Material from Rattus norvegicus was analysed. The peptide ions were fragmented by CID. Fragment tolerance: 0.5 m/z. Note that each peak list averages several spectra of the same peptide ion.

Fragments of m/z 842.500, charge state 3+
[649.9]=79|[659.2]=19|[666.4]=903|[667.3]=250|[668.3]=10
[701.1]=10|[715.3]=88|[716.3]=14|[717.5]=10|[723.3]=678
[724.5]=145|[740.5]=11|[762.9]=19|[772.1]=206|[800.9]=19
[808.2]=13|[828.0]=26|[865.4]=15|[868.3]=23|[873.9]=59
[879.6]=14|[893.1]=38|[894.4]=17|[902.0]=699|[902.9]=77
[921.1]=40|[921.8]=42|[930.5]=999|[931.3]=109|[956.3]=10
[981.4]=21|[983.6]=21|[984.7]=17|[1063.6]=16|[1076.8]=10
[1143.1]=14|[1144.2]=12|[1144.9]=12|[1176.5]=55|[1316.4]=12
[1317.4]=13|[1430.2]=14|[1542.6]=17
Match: IQAGASLVQLYTALIFLGPPVVVR
Est. probability: 90%
PTMs: none
Elemental formula: C120H197N29O30
Share of listed intensity explained: 82%
Protein match: Dihydroorotate dehydrogenase (quinone), mitochondrial (Dhodh, Q63707)
Location: 345-368
Residues whose order the peaks leave open: I1-Q9, Y11-L14, F16-L17, P19-V23
Fragment assignments: b13-H2O++ = 649.9, y6+ = 666.4, y6+ 13C = 667.3, b14++ = 715.3, y7+ = 723.3, b15++ = 772.1, b9+ = 868.3, b17++ = 902.0, b18++ = 930.5, b10+ = 981.4, y9+ = 983.6, b23++ = 1176.5